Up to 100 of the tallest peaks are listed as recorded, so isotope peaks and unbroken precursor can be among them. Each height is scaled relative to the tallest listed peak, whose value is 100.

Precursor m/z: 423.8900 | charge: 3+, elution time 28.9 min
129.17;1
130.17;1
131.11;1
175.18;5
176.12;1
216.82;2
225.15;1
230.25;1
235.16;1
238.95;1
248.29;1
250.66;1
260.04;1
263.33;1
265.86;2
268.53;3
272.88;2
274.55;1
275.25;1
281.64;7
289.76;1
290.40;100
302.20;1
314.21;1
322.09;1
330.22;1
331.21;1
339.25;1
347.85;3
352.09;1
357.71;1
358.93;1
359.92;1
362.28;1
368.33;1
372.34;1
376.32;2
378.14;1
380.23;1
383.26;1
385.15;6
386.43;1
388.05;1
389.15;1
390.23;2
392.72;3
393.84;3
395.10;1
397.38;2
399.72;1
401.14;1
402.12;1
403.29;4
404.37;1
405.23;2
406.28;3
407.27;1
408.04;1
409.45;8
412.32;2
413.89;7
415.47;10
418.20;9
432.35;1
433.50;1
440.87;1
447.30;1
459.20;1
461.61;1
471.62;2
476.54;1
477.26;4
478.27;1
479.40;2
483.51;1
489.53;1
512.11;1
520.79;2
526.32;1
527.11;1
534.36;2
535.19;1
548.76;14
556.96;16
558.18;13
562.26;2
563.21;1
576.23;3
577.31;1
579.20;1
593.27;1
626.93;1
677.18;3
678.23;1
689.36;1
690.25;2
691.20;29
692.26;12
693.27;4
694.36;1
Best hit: [TMT6plex]-C[Carbamidomethyl]SVDFTRR, 99%
Cleavages seen: 5 of 7
Fragment annotation: 175.18 is y(1); 290.40 is y(4)^2; 347.85 is y(5)^2; 390.23 is b(1); 477.26 is b(2); 576.23 is b(3); 548.76 is b(7)^2; 418.20 is p-H2O^3; 478.27 is b(2) 13C; 577.31 is b(3) 13C

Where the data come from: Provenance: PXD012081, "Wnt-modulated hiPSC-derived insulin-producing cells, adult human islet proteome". The sample originates from Homo sapiens. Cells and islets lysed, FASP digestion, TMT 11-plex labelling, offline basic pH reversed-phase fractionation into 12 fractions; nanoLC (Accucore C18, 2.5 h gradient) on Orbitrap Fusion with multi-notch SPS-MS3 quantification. Sample details: run type: fraction series; material: hiPSC-derived pancreatic endocrine cells and adult pancreatic islets (mixed in TMT pool); extract: basic pH reversed-phase peptide fraction. Proteins were subjected to digestion with trypsin. Tandem mass spectra were obtained on Orbitrap Fusion by means of CID fragmentation. Low-resolution MS/MS; allow 0.5 m/z on fragment masses.